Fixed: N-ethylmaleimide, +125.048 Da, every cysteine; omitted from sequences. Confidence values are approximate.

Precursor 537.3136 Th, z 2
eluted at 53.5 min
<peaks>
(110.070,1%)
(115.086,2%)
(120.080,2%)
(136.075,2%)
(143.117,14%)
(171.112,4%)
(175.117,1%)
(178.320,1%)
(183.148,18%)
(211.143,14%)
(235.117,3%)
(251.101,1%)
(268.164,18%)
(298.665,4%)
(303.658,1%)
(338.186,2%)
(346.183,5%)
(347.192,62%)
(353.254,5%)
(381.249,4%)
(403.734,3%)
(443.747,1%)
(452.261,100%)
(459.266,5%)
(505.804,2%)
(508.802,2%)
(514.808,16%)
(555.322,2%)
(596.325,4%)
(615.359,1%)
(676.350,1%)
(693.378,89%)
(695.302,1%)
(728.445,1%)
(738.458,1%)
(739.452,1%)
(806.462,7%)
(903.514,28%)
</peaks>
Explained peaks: imm. H (110.07); a2 (143.12); b2 (171.11); y1 (175.12); int(LP-CO) (183.15); int(LP) (211.14); int(PH) (235.12); b3 (268.16); y5^2+ (298.67); y3 (346.18); y6^2+ (347.19); a4 (353.25); b4 (381.25); y7^2+ (403.73); y8-NH3^2+ (443.75); y8^2+ (452.26); y4 (459.27); y9^2+ (508.80); y5 (596.33); b6 (615.36); y6-NH3 (676.35); y6 (693.38); b7 (728.45); y7 (806.46); y8 (903.51)
Assignment: GLPLPHLGNR
Confidence in the match: moderate
Competing matches: GLPIPHLGNR (very weak)
The sequence fits with Ile and with Leu.
Measured neutral mass: 1072.613 Da

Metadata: Species in the dataset: Yarrowia lipolytica and Rhodotorula toruloides. Experimental condition: strain: IFO0880; material: cells; method: label-free data-dependent acquisition, Orbitrap Fusion Lumos. Protease: trypsin. Acquired with HCD fragmentation.